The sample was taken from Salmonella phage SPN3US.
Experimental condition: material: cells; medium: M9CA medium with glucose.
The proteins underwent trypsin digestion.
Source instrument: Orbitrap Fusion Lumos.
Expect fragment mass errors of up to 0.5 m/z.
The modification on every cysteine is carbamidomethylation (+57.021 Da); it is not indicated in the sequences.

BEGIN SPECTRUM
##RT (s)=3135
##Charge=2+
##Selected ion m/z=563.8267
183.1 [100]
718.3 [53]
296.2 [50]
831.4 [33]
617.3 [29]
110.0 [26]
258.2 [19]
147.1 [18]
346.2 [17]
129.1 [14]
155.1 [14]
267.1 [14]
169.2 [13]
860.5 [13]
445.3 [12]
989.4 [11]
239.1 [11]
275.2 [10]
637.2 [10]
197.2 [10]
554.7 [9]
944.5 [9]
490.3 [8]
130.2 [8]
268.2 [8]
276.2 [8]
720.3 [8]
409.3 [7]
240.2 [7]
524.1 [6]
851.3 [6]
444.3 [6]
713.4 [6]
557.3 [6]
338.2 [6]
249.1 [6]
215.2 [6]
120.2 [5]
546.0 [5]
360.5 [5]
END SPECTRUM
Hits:
1. [Delta:H(2)C(2)]-VGLLTGDVAQK 0.85
Mass error: -0.5 ppm
Explained intensity: 64%
Cleavages seen: 8 of 10
Explained peaks: {"y1": 147.1, "y2": 275.2, "y3": 346.2, "y4": 445.3, "y6": 617.3, "y7": 718.3, "y8": 831.4, "y9": 944.5, "b2": 183.1, "b3": 296.2, "b4": 409.3, "y1-H2O": 129.1, "y2-NH3": 258.2, "a2": 155.1, "precursor-H2O^2": 554.7}